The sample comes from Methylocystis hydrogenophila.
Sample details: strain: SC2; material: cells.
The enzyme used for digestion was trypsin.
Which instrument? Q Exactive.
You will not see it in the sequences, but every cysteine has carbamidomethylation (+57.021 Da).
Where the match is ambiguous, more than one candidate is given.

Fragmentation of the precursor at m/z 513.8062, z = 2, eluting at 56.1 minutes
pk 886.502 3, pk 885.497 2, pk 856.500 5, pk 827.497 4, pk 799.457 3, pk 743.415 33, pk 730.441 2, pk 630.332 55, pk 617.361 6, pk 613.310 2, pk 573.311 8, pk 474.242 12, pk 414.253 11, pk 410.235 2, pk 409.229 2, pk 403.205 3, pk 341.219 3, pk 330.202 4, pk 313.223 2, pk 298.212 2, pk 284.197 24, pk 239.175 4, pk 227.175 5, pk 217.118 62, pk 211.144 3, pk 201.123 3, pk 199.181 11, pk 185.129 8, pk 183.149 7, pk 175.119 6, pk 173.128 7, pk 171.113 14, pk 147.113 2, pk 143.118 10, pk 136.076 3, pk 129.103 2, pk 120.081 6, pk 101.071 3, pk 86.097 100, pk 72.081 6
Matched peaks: 72.08 (immonium V); 86.10 (immonium L/I); 143.12 (a2); 171.11 (b2); 175.12 (y1); 199.18 (internal LI-28); 227.18 (internal LI); 284.20 (b3); 341.22 (internal LGVA); 403.21 (y3); 474.24 (y4); 573.31 (y5); 613.31 (y6-17); 630.33 (y6); 743.42 (y7); 856.50 (y8)
Assignment: GLILGVANNR
Probability correct: 99%
Close rivals: none in contention
Molecular formula: C44H79N15O13
Monoisotopic mass: 1025.5982 Da
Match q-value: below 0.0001
Measured neutral mass: 1025.598 Da
Residues the ladder does not order: G1-L2